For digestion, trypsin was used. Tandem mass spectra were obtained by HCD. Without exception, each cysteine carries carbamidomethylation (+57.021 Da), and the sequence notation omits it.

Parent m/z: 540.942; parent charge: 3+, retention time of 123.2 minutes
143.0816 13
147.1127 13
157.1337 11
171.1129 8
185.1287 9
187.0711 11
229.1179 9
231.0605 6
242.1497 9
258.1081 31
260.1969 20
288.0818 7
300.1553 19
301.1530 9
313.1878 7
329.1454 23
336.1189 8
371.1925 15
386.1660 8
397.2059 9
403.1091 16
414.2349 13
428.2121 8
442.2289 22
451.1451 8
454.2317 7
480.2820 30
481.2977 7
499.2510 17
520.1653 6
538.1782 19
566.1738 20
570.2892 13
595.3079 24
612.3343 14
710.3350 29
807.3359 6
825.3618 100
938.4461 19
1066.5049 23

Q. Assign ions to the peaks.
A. y1 at 147.1127 | y2 at 260.1969 | y4 at 480.2820 | y5 at 595.3079 | y6 at 710.3350 | y7 at 825.3618 | y8 at 938.4461 | y10 at 1066.5049 | b2 at 143.0816 | b3 at 258.1081 | b4 at 329.1454 | b5 at 442.2289 | b7 at 612.3343 | a4 at 301.1530 | a5 at 414.2349 | int. AL-CO at 157.1337 | int. IG at 171.1129 | int. AL at 185.1287 | int. AD at 187.0711 | int. ID at 229.1179 | int. DD at 231.0605 | int. IGA at 242.1497 | int. DDG at 288.0818 | int. DAL at 300.1553 | int. DGY at 336.1189 | int. ADAL at 371.1925 | int. DDDG at 403.1091 | int. DDGY at 451.1451

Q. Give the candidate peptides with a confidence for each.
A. {"AADALIGAIDDDGYIK": "99%"}

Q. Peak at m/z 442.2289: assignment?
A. The ion observed at m/z 442.2289 is b5. It represents the first 5 residues (AADAL), charge 1+.